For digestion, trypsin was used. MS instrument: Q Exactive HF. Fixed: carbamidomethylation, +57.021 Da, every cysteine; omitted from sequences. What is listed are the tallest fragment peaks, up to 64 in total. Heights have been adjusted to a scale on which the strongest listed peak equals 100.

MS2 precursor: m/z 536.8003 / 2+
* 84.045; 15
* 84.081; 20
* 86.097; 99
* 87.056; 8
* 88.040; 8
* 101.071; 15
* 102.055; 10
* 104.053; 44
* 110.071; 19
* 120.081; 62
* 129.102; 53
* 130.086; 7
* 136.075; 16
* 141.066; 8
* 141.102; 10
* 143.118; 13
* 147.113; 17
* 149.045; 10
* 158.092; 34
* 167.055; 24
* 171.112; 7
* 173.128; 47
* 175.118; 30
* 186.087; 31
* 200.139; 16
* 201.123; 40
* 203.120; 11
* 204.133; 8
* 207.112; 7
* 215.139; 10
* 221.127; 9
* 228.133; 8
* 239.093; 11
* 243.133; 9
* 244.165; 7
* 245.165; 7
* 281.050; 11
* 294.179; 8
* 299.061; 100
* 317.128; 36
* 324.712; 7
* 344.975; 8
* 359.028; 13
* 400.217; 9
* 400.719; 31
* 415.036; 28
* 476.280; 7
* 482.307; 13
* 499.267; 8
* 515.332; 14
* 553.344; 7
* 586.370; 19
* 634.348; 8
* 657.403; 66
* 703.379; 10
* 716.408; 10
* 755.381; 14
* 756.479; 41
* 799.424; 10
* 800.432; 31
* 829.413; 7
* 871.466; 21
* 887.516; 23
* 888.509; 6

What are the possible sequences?
NAMVAAGALVR 0.99

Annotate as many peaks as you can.
mz,ion
86.097,imm. L/I
657.403,y7
104.053,imm. M
756.479,y8
317.128,b3
158.092,a2
186.087,b2
175.118,y1
887.516,y9
586.370,y6
515.332,y5
799.424,b9
87.056,a1

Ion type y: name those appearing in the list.
y1, y5, y6, y7, y8 and y9.

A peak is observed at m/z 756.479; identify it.
What appears at m/z 756.479 is y8, namely the last 8 residues (VAAGALVR), charge 1+.

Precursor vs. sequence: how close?
Calculated m/z: 536.8002; error: +0.1 ppm.

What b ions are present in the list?
b2, b3 and b9.